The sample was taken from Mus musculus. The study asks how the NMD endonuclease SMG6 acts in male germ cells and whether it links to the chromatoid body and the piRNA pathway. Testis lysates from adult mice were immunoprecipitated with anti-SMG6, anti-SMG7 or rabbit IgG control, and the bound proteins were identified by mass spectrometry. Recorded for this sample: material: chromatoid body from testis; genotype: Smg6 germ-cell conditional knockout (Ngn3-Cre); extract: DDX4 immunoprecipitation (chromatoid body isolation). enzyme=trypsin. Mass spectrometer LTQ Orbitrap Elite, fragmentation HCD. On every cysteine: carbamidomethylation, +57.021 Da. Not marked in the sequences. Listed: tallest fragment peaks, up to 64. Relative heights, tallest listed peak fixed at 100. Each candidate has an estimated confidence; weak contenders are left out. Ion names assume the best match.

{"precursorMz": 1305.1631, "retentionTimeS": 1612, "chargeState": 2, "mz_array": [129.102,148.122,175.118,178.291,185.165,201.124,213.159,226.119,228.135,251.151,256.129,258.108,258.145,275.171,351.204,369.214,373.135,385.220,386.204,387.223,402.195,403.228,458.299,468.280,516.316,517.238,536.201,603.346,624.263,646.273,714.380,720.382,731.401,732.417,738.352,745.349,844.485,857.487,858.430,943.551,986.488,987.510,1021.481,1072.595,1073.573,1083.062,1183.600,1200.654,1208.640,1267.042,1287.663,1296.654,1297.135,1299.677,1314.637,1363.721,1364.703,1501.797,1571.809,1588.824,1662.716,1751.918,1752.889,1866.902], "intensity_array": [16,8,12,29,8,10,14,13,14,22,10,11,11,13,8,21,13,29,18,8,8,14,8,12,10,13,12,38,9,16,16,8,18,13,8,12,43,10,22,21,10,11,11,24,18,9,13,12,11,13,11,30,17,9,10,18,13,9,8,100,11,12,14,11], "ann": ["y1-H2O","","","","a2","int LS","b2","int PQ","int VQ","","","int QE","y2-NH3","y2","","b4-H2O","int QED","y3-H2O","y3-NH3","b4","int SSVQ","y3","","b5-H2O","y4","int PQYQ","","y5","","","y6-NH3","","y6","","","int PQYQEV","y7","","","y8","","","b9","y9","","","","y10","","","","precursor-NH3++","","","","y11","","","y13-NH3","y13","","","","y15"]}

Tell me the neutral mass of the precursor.
2608.312 Da; that is (m/z − 1.00728) times 2.

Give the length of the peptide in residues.
22 residues in total.

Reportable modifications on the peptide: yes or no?
No modifications to list.

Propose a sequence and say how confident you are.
{"VLSSVQEDYPQYQEVLQSIQQK": "confident, 99%"}

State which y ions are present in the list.
y2, y3, y4, y5, y6, y7, y8, y9, y10, y11, y13 and y15.